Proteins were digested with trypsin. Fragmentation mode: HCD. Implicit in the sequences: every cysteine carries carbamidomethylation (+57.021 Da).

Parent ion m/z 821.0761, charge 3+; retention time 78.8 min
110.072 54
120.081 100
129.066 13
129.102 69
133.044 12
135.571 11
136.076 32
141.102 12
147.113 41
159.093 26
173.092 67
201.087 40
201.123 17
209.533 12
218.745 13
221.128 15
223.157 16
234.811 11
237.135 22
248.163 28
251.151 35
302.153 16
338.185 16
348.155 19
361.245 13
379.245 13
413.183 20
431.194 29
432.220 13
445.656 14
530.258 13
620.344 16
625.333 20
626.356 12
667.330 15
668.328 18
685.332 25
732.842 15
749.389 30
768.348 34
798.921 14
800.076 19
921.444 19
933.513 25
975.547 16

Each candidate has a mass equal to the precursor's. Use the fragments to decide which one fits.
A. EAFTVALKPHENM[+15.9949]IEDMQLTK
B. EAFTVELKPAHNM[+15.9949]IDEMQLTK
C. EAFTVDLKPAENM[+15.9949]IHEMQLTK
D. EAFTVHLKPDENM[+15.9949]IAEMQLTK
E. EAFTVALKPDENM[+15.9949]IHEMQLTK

The answer is D, EAFTVHLKPDENM[+15.9949]IAEMQLTK.

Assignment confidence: 0.99
Peak identities:
110.07	imm(H)
120.08	imm(F)
129.10	y1-H2O
147.11	y1
173.09	a2
201.09	b2
201.12	int TV
223.16	int HL-CO
237.14	int VH
248.16	y2
251.15	int HL
338.19	int TVH
348.16	b3
361.25	y3
379.25	int HLK
431.19	b4-H2O
530.26	b5-H2O
620.34	y5
667.33	b6-H2O
685.33	b6
749.39	y6
768.35	y13 2+
921.44	b16 2+
933.51	y8